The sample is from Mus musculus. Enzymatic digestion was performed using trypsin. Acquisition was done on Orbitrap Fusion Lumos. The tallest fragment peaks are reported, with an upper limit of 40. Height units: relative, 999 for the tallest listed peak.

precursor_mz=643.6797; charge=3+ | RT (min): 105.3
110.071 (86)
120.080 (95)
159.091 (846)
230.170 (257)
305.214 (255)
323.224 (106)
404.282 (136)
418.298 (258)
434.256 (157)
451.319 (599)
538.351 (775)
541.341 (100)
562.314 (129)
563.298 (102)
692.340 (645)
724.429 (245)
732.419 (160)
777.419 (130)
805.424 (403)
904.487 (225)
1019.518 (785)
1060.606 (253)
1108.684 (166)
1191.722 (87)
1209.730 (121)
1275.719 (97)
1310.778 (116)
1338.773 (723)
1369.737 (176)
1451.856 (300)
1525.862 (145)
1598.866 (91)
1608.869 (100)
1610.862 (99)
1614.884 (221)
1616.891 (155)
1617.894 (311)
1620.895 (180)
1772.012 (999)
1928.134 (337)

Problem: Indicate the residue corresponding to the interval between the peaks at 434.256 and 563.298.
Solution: Spacing 129.042 -> glutamate (E), residue mass 129.043.

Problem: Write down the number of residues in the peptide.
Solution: Residues: 10.

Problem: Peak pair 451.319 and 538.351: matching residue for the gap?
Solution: A gap of 87.032 fits serine (S), residue mass 87.032.

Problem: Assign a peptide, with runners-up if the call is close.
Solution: [TMTpro]-EEEIVDWWSK[TMTpro]
Reliability: very strong, 99%

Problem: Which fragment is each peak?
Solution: 451.319 (y1) | 538.351 (y2) | 724.429 (y3) | 434.256 (b1) | 563.298 (b2) | 692.340 (b3) | 805.424 (b4) | 904.487 (b5) | 1019.518 (b6) | 159.091 (imm(W)) | 305.214 (cleaved tag)

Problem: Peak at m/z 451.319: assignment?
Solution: It is y1 at m/z 451.319: the last residue (K), charge 1+.

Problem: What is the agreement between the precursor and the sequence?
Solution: Computed m/z 643.6798, giving -0.2 ppm error.

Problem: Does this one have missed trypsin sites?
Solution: No site was missed.

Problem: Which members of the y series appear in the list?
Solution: y1, y2 and y3.